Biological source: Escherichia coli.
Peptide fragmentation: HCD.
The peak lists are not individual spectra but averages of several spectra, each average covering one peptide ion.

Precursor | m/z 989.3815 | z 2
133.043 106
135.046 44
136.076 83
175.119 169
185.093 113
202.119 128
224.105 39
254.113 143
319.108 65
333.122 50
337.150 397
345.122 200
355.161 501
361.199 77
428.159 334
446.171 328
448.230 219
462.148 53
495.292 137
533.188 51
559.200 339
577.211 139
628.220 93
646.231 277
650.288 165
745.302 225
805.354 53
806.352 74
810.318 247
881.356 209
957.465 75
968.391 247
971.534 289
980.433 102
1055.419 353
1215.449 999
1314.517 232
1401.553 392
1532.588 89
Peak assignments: 1215.45 y10 | 1401.55 y12 | 1055.42 y9 | 559.20 b5-H2O | 428.16 b4-H2O | 446.17 b4 | 646.23 b6-H2O | 810.32 y6 | 968.39 y8 | 1314.52 y11 | 745.30 b7-H2O | 448.23 y3 | 881.36 y7 | 345.12 b3 | 175.12 y1 | 650.29 y5 | 577.21 b5 | 185.09 b2 | 133.04 imm(C(cam)) | 1532.59 y13 | 361.20 y2 | 319.11 internal SAC[Carbamidomethyl] | 333.12 internal AC[Carbamidomethyl]T
Best match: [Acetyl]-AAC[Carbamidomethyl]TMSVC[Carbamidomethyl]SSAC[Carbamidomethyl]SDSWR
Certainty: very strong, 99%
Calculated monoisotopic mass: 1976.7485 Da
Cleavages seen: 14 of 16
Residues the ladder does not order: A1-A2, S13-D14